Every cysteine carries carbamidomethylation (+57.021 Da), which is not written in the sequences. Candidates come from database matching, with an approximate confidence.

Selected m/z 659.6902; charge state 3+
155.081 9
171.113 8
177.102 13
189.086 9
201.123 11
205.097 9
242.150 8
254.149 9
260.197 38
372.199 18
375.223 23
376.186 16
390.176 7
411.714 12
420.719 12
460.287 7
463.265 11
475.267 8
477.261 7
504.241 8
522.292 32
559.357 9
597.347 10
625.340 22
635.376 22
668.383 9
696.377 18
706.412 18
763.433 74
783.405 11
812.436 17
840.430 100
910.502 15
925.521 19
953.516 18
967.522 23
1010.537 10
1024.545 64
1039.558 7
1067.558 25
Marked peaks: PG internal = 155.08; VA internal = 171.11; GF-CO internal = 177.10; GF internal = 205.10; GAL internal = 242.15; PGV internal = 254.15; y2 = 260.20; b3 = 372.20; y3 = 375.22; LFD internal = 376.19; b9-H2O^2 = 411.71; b9^2 = 420.72; b10^2 = 477.26; y4 = 522.29; a6 = 597.35; b6 = 625.34; y5 = 635.38; a7 = 668.38; b7 = 696.38; y6 = 706.41; y7 = 763.43; b8 = 783.41; a9 = 812.44; b9 = 840.43; y8 = 910.50; a10 = 925.52; b10 = 953.52; y9 = 967.52; b11 = 1010.54; y10 = 1024.55; a12 = 1039.56; b12 = 1067.56
Candidate peptides: {"TNRPGVASGLGGFGALFDLK": 0.99}
PTMs: none
Elemental formula: C89H141N25O26
Theoretical neutral mass: 1976.0480 Da
Explained intensity: 91%
Bonds covered: 14 of 19
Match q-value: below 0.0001
Neutral mass: 1976.049 Da

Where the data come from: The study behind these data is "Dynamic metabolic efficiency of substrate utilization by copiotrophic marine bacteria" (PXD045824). Organisms in this study: Alteromonas macleodii and Ruegeria pomeroyi DSS-3. Recorded for this sample: strain: DSS-3; material: cells; medium: acetate. The digest was prepared with trypsin. The experiment used Orbitrap Fusion as its mass spectrometer.